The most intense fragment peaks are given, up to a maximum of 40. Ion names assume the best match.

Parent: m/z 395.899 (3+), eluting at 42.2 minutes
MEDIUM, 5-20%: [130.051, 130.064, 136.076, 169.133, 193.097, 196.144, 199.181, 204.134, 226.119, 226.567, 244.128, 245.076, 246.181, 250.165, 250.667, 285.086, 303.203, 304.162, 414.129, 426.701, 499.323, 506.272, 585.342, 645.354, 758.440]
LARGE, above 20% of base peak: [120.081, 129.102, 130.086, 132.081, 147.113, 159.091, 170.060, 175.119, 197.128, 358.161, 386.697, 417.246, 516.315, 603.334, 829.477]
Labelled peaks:
175.12  y1
304.16  y2
417.25  y3
516.32  y4
645.35  y5
758.44  y6
829.48  y7
Peptide: IDKAIEVLER
How sure: near certain
Formula: C52H92N14O17 | Backbone bonds with an ion: 7 of 9 | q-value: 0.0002 | Source protein: Tetratricopeptide repeat protein (Ferpe_1288, H9UCX5) | Taxon: Fervidobacterium pennivorans

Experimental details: Sample origin: Fervidobacterium pennivorans DSM 9078. Sample conditions: strain: DSM 9078; genome: CP003260. Proteins were cut into peptides with trypsin. MS/MS acquired on Orbitrap Exploris 480.